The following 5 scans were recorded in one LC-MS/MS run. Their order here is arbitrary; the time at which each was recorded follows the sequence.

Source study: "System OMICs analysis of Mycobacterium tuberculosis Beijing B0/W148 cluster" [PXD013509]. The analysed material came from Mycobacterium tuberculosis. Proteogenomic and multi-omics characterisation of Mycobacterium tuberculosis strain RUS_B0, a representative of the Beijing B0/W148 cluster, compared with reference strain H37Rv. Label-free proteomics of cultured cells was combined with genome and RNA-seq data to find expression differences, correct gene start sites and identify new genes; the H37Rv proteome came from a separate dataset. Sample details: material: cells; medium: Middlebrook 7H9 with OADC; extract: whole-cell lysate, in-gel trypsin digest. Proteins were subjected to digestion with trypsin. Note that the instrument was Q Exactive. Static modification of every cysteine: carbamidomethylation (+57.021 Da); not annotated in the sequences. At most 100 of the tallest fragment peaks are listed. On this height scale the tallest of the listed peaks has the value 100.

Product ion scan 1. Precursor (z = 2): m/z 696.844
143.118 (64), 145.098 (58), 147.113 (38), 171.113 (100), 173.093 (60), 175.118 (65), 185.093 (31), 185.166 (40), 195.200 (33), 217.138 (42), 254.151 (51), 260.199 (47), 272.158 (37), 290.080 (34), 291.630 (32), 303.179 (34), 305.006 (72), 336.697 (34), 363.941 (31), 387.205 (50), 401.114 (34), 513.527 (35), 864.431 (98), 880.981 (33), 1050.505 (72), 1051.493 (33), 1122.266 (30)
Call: VATAGEPNFMDLK
Confidence: very strong
Matched peaks:
171.113,b2
864.431,y7
1050.505,y9
143.118,a2
254.151,b3-H2O
260.199,y2
147.113,y1
272.158,b3
RT: 51.9 min

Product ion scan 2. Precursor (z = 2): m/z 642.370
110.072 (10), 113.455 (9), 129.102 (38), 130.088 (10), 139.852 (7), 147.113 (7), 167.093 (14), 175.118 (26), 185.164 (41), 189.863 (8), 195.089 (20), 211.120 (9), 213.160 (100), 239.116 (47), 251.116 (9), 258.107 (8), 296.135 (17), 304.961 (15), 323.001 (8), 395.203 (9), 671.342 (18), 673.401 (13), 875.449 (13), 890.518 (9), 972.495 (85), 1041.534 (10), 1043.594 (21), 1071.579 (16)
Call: VLVPSDEQIKR
Confidence: very strong
Matched peaks:
213.160,b2
972.495,y8
185.164,a2
175.118,y1
1071.579,y9
673.401,y5
875.449,y7
258.107,internal-EQ
RT: 21.2 min

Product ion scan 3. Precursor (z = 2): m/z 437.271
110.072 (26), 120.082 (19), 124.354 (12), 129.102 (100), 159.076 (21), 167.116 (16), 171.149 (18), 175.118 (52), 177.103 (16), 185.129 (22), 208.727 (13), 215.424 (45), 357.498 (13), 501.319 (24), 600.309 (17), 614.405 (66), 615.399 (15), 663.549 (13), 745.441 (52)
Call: KMIAAALR
Confidence: very strong
Matched peaks:
614.405,y6
175.118,y1
745.441,y7
501.319,y5
RT: 18.1 min

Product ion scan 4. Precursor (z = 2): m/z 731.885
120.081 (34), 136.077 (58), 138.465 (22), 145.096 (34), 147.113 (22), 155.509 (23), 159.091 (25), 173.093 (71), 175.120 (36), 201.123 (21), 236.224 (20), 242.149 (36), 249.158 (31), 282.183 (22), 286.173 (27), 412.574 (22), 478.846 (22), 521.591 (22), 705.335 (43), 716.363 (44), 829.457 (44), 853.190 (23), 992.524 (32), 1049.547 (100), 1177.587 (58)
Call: TAIQGYLNALENR
Confidence: very strong
Matched peaks:
1049.547,y9
173.093,b2
136.077,imm. Y
1177.587,y10
829.457,y7
716.363,y6
175.120,y1
145.096,a2
992.524,y8
286.173,b3
RT: 59.4 min

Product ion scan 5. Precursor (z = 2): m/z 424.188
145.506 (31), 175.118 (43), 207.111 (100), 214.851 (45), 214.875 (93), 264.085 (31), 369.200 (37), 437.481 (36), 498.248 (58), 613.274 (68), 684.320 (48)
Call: YADEGHR
Confidence: very strong
Matched peaks:
207.111,a2
613.274,y5
498.248,y4
175.118,y1
369.200,y3
RT: 10.4 min